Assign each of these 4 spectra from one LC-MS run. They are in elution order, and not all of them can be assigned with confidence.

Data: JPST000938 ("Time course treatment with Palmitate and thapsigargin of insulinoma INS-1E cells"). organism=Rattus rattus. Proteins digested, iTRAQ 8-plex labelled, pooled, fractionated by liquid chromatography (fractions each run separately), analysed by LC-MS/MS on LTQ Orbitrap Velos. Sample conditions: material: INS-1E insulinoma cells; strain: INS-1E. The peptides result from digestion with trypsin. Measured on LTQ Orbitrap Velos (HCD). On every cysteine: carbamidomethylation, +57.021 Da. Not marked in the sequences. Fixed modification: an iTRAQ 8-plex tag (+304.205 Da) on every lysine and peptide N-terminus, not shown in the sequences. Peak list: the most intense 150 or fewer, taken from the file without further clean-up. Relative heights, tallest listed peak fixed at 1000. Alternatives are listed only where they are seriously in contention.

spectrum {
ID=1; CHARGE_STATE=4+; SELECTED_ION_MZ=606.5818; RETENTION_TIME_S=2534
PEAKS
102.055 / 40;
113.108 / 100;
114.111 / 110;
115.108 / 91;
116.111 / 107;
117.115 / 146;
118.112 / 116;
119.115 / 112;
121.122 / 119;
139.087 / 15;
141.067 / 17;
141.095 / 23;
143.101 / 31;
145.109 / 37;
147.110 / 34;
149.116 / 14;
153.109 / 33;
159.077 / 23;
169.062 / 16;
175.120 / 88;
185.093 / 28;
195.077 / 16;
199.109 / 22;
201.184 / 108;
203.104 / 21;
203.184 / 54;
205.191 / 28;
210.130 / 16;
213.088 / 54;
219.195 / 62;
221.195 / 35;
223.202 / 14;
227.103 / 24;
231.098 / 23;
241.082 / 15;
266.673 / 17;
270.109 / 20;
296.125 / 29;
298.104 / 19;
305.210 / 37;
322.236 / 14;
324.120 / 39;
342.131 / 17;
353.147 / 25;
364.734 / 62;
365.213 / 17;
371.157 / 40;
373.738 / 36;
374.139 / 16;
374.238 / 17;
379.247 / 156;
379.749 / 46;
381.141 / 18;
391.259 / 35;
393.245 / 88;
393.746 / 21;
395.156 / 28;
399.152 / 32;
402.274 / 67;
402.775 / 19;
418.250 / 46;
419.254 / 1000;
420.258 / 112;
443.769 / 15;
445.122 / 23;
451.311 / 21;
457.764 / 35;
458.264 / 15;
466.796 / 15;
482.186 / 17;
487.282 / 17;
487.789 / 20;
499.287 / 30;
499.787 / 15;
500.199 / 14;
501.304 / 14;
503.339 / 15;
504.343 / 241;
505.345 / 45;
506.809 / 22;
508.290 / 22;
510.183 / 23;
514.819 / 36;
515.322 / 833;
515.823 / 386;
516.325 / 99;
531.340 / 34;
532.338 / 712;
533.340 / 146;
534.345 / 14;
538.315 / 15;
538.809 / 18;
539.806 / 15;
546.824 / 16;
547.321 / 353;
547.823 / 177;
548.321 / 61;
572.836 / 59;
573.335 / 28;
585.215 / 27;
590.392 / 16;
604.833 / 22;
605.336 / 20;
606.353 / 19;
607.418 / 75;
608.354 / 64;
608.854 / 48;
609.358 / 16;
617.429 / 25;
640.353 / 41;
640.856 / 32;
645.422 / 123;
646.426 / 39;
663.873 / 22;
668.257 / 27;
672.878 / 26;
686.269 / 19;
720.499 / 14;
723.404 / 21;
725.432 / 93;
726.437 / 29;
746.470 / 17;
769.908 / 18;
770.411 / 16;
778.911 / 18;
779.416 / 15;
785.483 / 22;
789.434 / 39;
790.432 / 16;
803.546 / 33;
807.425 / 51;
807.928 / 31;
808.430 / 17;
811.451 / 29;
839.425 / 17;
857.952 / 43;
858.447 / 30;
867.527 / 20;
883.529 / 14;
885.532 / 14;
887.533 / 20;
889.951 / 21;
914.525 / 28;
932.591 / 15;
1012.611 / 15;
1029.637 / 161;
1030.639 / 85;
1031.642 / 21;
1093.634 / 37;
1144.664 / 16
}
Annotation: 419.254 = b(1), 515.322 = b(2)-NH3, 532.338 = b(2), 547.321 = y(6)(2+), 504.343 = a(2), 547.823 = y(6)(2+) isotope, 1029.637 = y(6)-CH4SO, 117.115 = reporter, 533.340 = b(2) isotope, 645.422 = b(3), 121.122 = reporter, 118.112 = reporter, 119.115 = reporter, 420.258 = b(1) isotope, 114.111 = reporter, 116.111 = reporter, 113.108 = reporter, 516.325 = b(2)-NH3 isotope, 115.108 = reporter, 175.120 = y(1), 1030.639 = y(6)-CH4SO isotope, 608.354 = y(8)-CH4SO(2+), 548.321 = y(6)(2+) 2nd isotope, 572.836 = y(7)-CH4SO(2+), 213.088 = internal DP, 608.854 = y(8)-CH4SO(2+) isotope, 505.345 = a(2) isotope, 857.952 = y(13)-CH4SO(2+), 640.353 = y(8)(2+), 371.157 = internal T[-18.0106]GET, 102.055 = E immonium, 324.120 = internal DPE-H2O, 646.426 = b(3) isotope, 305.210 = intact tag, 1093.634 = y(6), 391.259 = a(1), 803.546 = y(4)-CH4SO, 640.856 = y(8)(2+) isotope, 858.447 = y(13)-CH4SO(2+) isotope, 573.335 = y(7)-CH4SO(2+) isotope, 914.525 = b(6), 185.093 = internal DP-CO, 617.429 = a(3), 227.103 = internal PE, 231.098 = internal ET, 785.483 = b(5), 199.109 = internal PE-CO, 604.833 = y(7)(2+), 203.104 = internal ET-CO, 889.951 = y(13)(2+), 1031.642 = y(6)-CH4SO 2nd isotope, 270.109 = internal T[-18.0106]GE, 867.527 = y(4), 605.336 = y(7)(2+) isotope, 538.809 = y(6)-NH3(2+), 141.067 = internal T[-18.0106]G, 365.213 = y(6)(3+), 839.425 = y(12)-H2O(2+), 808.430 = prec(3+), 342.131 = internal DPE, 609.358 = y(8)-CH4SO(2+) 2nd isotope, 590.392 = y(2)-NH3, 374.139 = internal PEM[+15.9949], 1144.664 = y(7)-CH4SO, 932.591 = y(5)-CH4SO, 538.315 = y(6)-H2O(2+), 720.499 = y(3), 534.345 = b(2) 2nd isotope
Peptide matches: {"NLLT[-18.0106]GETEADPEM[+15.9949]IKR": 0.35, "NLLTGE[-18.0106]TEADPEM[+15.9949]IKR": 0.35, "NLLTGET[-18.0106]EADPEM[+15.9949]IKR": 0.10, "none of these": 0.20}

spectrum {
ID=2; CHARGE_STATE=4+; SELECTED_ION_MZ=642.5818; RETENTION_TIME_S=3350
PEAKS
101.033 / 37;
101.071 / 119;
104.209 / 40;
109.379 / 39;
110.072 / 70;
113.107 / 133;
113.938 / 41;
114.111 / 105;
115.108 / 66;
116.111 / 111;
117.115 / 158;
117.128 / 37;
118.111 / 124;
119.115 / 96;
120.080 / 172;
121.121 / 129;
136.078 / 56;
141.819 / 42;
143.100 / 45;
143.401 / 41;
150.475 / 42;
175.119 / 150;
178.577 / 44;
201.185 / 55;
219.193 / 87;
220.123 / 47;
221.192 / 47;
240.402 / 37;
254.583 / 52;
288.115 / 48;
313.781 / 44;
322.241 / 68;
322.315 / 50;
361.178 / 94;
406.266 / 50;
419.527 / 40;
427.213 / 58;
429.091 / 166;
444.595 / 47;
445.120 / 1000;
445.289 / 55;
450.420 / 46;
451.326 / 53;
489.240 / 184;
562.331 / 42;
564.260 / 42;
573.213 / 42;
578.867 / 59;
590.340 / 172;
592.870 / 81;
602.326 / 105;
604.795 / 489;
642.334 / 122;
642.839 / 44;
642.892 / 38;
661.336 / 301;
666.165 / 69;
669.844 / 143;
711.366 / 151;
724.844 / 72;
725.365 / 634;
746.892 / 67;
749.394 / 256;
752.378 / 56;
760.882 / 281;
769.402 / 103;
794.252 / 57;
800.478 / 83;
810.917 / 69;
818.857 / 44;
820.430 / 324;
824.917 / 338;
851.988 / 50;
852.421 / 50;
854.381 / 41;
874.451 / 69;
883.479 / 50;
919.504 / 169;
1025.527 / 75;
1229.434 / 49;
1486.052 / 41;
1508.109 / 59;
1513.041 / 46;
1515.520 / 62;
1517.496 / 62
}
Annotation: 725.365 = b(9)(2+), 604.795 = b(7)(2+), 824.917 = b(11)(2+), 820.430 = y(7), 661.336 = b(8)(2+), 760.882 = b(10)(2+), 749.394 = y(6), 489.240 = y(4), 919.504 = y(8), 117.115 = reporter, 175.119 = y(1), 113.107 = reporter, 121.121 = reporter, 118.111 = reporter, 101.071 = Q immonium, 116.111 = reporter, 114.111 = reporter, 602.326 = y(5), 119.115 = reporter, 361.178 = y(3), 874.451 = b(12)(2+), 115.108 = reporter, 752.378 = b(10)-NH3(2+)
Peptide matches: {"W[+31.9898]EAERAELQAQVAFLQGER": 0.85, "none of these": 0.15}

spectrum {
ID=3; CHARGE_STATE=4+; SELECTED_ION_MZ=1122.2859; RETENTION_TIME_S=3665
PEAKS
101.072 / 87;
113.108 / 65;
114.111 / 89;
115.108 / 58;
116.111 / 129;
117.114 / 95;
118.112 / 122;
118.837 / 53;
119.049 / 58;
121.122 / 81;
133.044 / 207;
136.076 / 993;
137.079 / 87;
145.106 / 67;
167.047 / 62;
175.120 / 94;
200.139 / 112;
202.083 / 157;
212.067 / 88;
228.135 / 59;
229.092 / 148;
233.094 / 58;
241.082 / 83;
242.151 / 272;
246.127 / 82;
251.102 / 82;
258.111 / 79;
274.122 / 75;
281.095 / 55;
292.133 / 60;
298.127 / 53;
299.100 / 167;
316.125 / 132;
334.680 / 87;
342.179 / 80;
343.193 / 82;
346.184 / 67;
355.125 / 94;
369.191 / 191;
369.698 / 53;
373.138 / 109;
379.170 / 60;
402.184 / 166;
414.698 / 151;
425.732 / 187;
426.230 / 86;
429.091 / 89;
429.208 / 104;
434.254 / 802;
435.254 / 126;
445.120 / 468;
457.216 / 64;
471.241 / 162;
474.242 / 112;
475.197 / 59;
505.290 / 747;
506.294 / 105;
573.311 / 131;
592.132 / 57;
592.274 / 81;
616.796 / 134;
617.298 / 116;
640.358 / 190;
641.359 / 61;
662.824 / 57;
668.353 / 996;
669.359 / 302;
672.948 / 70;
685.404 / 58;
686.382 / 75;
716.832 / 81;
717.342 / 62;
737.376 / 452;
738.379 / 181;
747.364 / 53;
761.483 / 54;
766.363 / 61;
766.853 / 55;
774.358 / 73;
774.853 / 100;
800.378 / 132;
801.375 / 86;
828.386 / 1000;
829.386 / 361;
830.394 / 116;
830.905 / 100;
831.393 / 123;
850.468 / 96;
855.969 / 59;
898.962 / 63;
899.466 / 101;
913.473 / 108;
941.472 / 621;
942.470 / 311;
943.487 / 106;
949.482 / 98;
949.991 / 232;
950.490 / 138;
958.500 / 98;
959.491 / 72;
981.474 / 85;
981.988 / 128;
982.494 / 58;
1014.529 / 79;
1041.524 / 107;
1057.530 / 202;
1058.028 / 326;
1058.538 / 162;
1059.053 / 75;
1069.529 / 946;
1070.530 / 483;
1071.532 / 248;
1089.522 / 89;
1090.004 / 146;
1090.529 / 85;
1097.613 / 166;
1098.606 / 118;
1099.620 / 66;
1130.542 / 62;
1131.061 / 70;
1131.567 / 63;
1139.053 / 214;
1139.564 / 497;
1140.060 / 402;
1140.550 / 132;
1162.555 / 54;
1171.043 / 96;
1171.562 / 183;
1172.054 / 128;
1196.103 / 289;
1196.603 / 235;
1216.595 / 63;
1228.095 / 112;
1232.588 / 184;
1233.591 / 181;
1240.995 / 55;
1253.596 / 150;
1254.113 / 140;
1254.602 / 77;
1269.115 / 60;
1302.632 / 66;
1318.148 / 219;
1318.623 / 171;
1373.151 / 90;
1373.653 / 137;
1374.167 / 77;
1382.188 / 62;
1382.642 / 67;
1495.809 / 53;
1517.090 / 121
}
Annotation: 828.386 = b(4), 668.353 = b(3), 136.076 = Y immonium, 1069.529 = b(6), 434.254 = b(1), 505.290 = b(2), 941.472 = b(5), 1139.564 = y(20)-CH4SO(2+) isotope, 1070.530 = b(6) isotope, 1140.060 = y(20)-CH4SO(2+) 2nd isotope, 829.386 = b(4) isotope, 1058.028 = y(19)-CH4SO(2+) isotope, 942.470 = b(5) isotope, 669.359 = b(3) isotope, 242.151 = internal LQ, 1071.532 = b(6) 2nd isotope, 1139.053 = y(20)-CH4SO(2+), 133.044 = C(cam) immonium, 1057.530 = y(19)-CH4SO(2+), 640.358 = a(3), 1232.588 = b(7), 1171.562 = y(20)(2+) isotope, 1233.591 = b(7) isotope, 1097.613 = y(10)-CH4SO, 402.184 = internal CLQ, 1058.538 = y(19)-CH4SO(2+) 2nd isotope, 202.083 = internal SN, 229.092 = internal NN, 1140.550 = y(20)-CH4SO(2+) 3rd isotope, 316.125 = internal SNN, 573.311 = y(5), 116.111 = reporter, 1172.054 = y(20)(2+) 2nd isotope, 981.988 = y(17)(2+) isotope, 435.254 = b(1) isotope, 831.393 = b(4) 3rd isotope, 118.112 = reporter, 1098.606 = y(10)-CH4SO isotope, 830.394 = b(4) 2nd isotope, 474.242 = y(4), 200.139 = internal NL-CO, 373.138 = internal QED, 913.473 = a(5), 1041.524 = a(6), 943.487 = b(5) 2nd isotope, 506.294 = b(2) isotope, 429.208 = internal SNNL, 949.482 = y(17)-CH4SO(2+), 1171.043 = y(20)(2+), 117.114 = reporter, 355.125 = internal QED-H2O, 175.120 = y(1), 114.111 = reporter, 1089.522 = y(19)(2+), 101.072 = Q immonium, 137.079 = Y immonium isotope, 981.474 = y(17)(2+), 246.127 = internal CL-CO, 251.102 = internal YS, 121.122 = reporter, 342.179 = internal NNL, 258.111 = internal QE, 274.122 = internal CL, 686.382 = y(6), 1059.053 = y(19)-CH4SO(2+) 3rd isotope, 346.184 = y(3), 1099.620 = y(10)-CH4SO 2nd isotope, 113.108 = reporter, 457.216 = y(4)-NH3, 641.359 = a(3) isotope, 292.133 = internal QY, 228.135 = internal NL, 982.494 = y(17)(2+) 2nd isotope, 233.094 = internal YS-H2O, 115.108 = reporter, 1162.555 = y(20)-NH3(2+)
Peptide matches: {"EAYCLQYSNNLQEDIYSETSGHFRDTLM[+15.9949]NLVQGNR": 0.35, "none of these": 0.65}

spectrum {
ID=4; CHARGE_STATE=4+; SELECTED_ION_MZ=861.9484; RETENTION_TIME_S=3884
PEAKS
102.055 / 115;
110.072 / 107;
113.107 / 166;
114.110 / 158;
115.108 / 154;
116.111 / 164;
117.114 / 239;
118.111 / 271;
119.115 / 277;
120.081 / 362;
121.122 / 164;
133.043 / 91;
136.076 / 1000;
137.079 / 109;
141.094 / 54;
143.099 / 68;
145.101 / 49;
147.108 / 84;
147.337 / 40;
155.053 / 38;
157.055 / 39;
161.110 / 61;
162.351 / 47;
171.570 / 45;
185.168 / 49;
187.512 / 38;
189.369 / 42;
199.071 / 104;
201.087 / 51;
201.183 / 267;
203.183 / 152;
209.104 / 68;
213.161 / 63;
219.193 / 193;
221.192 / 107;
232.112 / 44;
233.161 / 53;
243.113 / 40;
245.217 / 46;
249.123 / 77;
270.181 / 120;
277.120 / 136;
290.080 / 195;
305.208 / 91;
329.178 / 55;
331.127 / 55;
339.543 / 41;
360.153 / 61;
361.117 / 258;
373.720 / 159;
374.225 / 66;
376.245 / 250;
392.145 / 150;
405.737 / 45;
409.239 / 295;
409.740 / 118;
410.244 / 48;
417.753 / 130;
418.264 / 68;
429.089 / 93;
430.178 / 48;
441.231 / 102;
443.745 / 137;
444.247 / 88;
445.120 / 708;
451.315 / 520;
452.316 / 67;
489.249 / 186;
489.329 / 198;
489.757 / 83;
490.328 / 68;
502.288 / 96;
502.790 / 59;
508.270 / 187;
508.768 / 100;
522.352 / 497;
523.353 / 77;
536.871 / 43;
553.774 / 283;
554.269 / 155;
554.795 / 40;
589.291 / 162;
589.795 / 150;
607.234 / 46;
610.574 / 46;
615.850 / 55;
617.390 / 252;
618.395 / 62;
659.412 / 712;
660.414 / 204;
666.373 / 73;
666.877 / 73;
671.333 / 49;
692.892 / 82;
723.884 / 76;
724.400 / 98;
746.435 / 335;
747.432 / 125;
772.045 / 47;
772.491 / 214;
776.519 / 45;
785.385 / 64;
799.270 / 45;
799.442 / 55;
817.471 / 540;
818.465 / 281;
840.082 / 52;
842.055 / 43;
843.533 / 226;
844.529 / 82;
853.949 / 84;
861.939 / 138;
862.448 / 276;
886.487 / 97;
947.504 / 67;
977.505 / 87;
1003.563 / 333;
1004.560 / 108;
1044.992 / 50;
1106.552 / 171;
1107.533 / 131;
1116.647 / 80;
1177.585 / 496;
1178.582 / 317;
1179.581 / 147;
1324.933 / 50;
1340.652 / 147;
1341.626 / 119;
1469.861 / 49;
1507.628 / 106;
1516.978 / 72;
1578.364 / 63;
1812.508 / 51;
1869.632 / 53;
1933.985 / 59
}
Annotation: 136.076 = Y immonium, 659.412 = y(3), 817.471 = b(5), 451.315 = y(1), 522.352 = y(2), 1177.585 = b(8), 746.435 = b(4), 1003.563 = y(6), 1178.582 = b(8) isotope, 818.465 = b(5) isotope, 119.115 = reporter, 118.111 = reporter, 361.117 = internal EAC, 617.390 = b(3), 376.245 = b(1), 117.114 = reporter, 843.533 = y(5), 772.491 = y(4), 660.414 = y(3) isotope, 489.329 = b(2), 290.080 = internal CE, 1106.552 = b(7), 113.107 = reporter, 116.111 = reporter, 121.122 = reporter, 114.110 = reporter, 115.108 = reporter, 392.145 = internal FED, 1179.581 = b(8) 2nd isotope, 1340.652 = b(9), 861.939 = prec(4+), 277.120 = internal FE, 747.432 = b(4) isotope, 270.181 = internal LVG, 102.055 = E immonium, 137.079 = Y immonium isotope, 1004.560 = y(6) isotope, 110.072 = H immonium, 502.288 = y(6)(2+), 133.043 = C(cam) immonium, 305.208 = intact tag, 977.505 = b(6), 844.529 = y(5) isotope, 1116.647 = y(7), 249.123 = internal FE-CO, 523.353 = y(2) isotope, 723.884 = y(10)(2+), 666.373 = y(9)(2+), 666.877 = y(9)(2+) isotope, 209.104 = internal HA, 490.328 = b(2) isotope, 452.316 = y(1) isotope, 213.161 = internal LV, 618.395 = b(3) isotope, 502.790 = y(6)(2+) isotope, 331.127 = internal DTN, 615.850 = y(8)(2+), 799.442 = b(5)-H2O, 329.178 = internal TNL, 201.087 = internal EA, 185.168 = internal LV-CO
Peptide matches: {"ALQEACEAYLVGLFEDTNLCAIHAK": 0.99}
Termini: one end was not made by the enzyme